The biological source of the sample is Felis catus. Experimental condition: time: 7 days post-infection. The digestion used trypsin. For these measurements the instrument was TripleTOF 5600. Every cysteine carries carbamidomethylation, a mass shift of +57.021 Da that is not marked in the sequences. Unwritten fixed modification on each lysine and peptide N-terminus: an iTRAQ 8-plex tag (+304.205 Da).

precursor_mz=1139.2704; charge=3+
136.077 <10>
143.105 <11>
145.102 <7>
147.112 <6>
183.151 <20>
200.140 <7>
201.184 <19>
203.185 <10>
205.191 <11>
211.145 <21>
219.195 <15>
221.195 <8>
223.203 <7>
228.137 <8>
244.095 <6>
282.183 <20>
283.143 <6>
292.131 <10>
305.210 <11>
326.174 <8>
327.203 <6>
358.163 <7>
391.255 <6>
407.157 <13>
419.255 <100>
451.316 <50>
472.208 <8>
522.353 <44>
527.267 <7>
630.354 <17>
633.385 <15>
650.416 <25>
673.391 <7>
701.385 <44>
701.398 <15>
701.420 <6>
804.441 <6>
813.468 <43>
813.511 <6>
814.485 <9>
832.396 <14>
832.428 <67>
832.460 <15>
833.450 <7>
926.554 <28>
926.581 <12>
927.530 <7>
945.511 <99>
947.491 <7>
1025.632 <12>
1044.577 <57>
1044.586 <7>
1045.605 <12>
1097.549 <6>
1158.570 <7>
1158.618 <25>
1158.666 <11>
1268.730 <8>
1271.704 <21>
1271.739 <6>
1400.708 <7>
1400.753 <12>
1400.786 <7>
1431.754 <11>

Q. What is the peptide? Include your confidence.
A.
1. NPNAMLVNLEDPLASTYQDVLYQAK - 99%

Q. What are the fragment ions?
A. 136.08 = immonium Y | 183.15 = internal PL-CO | 211.15 = internal PL | 282.18 = internal PLA | 305.21 = whole tag | 327.20 = internal LVN | 358.16 = internal LED | 391.26 = a1 | 407.16 = internal YQD | 419.26 = b1 | 451.32 = y1 | 522.35 = y2 | 527.27 = internal PNAML | 630.35 = b3 | 633.39 = y3-NH3 | 650.42 = y3 | 673.39 = a4 | 701.39 = b4 | 813.47 = y4 | 832.43 = b5 | 926.55 = y5 | 945.51 = b6 | 1025.63 = y6 | 1044.58 = b7 | 1158.62 = b8 | 1271.70 = b9 | 1400.75 = b10 | 1431.75 = y9

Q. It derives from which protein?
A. IQ motif containing GTPase activating protein 1 (IQGAP1, A0ABI7Y4J9), residues 242 to 266.

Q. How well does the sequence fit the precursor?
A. With a calculated m/z of 1139.2724, the error comes to -1.8 ppm.

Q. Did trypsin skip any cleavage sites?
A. No missed sites.